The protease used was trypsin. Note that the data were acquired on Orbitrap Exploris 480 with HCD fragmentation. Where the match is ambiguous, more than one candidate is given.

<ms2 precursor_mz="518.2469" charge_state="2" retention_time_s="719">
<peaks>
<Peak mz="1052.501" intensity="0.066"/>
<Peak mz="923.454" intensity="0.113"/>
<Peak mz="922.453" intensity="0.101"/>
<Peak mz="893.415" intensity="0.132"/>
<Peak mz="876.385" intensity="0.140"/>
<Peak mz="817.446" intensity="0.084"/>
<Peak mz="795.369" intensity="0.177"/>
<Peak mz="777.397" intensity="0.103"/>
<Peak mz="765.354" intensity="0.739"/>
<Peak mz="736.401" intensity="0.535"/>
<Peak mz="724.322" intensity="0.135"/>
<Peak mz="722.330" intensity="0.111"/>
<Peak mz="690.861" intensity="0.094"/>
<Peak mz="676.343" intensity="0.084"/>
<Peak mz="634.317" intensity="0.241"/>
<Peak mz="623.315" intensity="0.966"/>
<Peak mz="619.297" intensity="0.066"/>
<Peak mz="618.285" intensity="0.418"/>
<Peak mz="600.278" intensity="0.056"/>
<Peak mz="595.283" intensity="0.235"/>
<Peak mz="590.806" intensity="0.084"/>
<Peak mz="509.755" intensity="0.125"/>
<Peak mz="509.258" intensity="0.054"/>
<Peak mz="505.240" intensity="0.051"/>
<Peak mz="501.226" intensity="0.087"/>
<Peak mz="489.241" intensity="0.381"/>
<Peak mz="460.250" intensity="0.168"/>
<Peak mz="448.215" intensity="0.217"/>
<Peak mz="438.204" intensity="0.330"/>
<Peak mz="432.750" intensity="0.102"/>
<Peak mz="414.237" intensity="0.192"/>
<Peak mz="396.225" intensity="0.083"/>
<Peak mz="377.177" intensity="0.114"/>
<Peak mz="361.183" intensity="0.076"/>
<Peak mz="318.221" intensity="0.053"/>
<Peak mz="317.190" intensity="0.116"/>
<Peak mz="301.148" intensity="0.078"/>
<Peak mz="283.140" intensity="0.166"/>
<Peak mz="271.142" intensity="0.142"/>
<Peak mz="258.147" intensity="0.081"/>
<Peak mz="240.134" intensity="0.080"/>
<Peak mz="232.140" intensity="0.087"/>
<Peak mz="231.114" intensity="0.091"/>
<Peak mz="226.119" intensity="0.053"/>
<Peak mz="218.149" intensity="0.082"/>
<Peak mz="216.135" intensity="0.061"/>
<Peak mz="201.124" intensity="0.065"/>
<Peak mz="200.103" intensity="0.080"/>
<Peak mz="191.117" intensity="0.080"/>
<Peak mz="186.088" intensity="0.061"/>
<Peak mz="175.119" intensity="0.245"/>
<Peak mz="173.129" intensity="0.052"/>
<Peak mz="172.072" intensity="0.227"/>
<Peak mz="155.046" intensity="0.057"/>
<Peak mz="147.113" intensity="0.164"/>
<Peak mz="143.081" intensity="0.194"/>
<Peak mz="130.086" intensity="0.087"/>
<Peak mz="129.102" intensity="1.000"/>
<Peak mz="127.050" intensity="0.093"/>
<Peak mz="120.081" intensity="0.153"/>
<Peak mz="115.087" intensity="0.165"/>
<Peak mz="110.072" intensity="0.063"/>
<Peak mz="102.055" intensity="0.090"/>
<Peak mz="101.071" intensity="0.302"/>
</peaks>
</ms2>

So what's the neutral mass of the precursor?
It comes to 1034.479 Da, via (m/z − 1.00728) × 2.

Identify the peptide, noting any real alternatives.
AAQFEGDAAR, 99%

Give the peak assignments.
175.119 → y1
317.190 → y3
489.241 → y5
618.285 → y6
765.354 → y7
893.415 → y8
143.081 → b2
271.142 → b3
600.278 → y6-H2O
876.385 → y8-NH3
438.204 → y8-H2O^2
115.087 → a2
101.071 → immonium Q
102.055 → immonium E
120.081 → immonium F

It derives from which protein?
Band 7 protein (Celly_1324, F0RHB0, Cellulophaga lytica), residues 186 to 195.

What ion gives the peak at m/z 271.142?
The annotation at m/z 271.142 is b3, which stands for the first 3 residues (AAQ), charge 1+.

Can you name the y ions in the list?
y1, y3, y5, y6, y7 and y8.

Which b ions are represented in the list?
b2 and b3.